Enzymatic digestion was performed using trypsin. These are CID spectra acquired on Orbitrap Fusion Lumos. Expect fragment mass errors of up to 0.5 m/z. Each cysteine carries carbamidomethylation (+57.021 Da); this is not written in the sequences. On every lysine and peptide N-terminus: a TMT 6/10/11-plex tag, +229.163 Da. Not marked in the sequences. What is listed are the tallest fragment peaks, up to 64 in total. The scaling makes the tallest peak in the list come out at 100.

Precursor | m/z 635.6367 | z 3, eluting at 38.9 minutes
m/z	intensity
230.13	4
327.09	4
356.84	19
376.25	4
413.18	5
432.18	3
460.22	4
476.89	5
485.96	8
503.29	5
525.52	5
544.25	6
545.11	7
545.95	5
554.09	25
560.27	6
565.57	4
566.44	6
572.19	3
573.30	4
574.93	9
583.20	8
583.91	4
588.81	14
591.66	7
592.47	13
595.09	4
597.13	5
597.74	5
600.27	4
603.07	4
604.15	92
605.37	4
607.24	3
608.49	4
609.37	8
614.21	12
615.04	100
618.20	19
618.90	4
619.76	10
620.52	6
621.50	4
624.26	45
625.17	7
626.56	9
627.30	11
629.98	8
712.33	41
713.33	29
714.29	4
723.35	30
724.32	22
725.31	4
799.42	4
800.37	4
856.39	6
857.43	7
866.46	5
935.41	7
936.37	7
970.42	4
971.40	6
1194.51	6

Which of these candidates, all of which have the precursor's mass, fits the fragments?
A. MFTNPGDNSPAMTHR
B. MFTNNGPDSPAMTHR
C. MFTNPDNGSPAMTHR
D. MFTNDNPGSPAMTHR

C
Matched fragment ions of the b and y series: 9 for A, 9 for B, 13 for C and 11 for D.

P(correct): 99%
Labelled peaks:
413.18  y3
485.96  y9^2
544.25  y4
554.09  b8^2
591.66  y11^2
609.37  b3
629.98  p-18^3
712.33  y6
723.35  b4
799.42  y7
856.39  y8
935.41  b6
970.42  y9